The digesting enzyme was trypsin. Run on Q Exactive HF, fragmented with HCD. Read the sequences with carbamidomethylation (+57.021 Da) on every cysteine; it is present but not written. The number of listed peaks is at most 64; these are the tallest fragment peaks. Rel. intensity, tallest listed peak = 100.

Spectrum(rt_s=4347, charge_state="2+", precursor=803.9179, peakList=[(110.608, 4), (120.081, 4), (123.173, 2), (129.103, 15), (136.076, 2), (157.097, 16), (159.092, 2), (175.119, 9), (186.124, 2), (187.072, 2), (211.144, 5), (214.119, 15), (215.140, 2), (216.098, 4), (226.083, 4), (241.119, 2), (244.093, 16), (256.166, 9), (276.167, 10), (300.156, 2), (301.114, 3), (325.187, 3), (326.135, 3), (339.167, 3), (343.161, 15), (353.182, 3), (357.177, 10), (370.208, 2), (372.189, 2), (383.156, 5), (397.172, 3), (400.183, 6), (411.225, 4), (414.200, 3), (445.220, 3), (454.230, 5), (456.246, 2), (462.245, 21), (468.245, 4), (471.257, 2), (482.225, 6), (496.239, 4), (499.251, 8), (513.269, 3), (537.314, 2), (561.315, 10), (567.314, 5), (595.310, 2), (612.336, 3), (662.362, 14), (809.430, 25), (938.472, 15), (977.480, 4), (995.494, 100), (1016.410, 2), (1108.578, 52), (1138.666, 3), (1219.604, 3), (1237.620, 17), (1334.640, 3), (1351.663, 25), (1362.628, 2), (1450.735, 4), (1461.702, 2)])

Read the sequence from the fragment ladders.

The neutral mass of the precursor (m/z 803.9179, 2+) is 1605.821 Da.

Series: y; read from: C-terminus; start: water plus a proton (19.018):
y1 175.119: +156.101 = R
y2 276.167: +101.048 = T
y3 462.245: +186.078 = W
y4 561.315: +99.070 = V
y5 662.362: +101.047 = T
y6 809.430: +147.068 = F
y7 938.472: +129.042 = E
y8 995.494: +57.022 = G
y9 1108.578: +113.084 = L/I
y10 1237.620: +129.042 = E
y11 1351.663: +114.043 = N
y12 1450.735: +99.072 = V
MH+ - last y ion: 156.09 = maybe R, or G + V; order not shown

With a proton (1.007) as the starting point, the b ladder from the N-terminus reads:
b 157.097: +156.090 = maybe R, or G + V; order not shown
b 256.166: +99.069 = V
b 370.208: +114.042 = N
b 499.251: +129.043 = E
b 612.336: +113.085 = L/I

Result: <gap 156.090>VNELGEFTVWTR, incomplete where a mass is shown. I and L are not distinguished.

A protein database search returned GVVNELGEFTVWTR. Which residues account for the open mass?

156.090: GV, 156.090 by calculation
The whole peptide comes to 1605.815 Da, against 1605.821 measured.

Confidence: high
Ions assigned: 995.494 is y8; 1108.578 is y9; 809.430 is y6; 1351.663 is y11; 462.245 is y3; 1237.620 is y10; 157.097 is b2; 244.093 is NE internal; 938.472 is y7; 129.103 is a2; 343.161 is VNE internal; 214.119 is VN internal; 662.362 is y5; 276.167 is y2; 357.177 is NEL internal; 561.315 is y4; 175.119 is y1; 256.166 is b3; 499.251 is b5; 482.225 is b5-NH3; 120.081 is imm F; 977.480 is y8-H2O; 216.098 is NE-CO internal; 226.083 is NE-H2O internal; 1450.735 is y12; 339.167 is NEL-H2O internal; 1334.640 is y11-NH3; 414.200 is NELG internal; 353.182 is b4-NH3; 445.220 is y3-NH3; 1219.604 is y10-H2O; 612.336 is b6; 471.257 is a5; 595.310 is b6-NH3; 456.246 is VNEL internal; 370.208 is b4; 187.072 is GE internal; 159.092 is imm W; 186.124 is VN-CO internal; 300.156 is ELG internal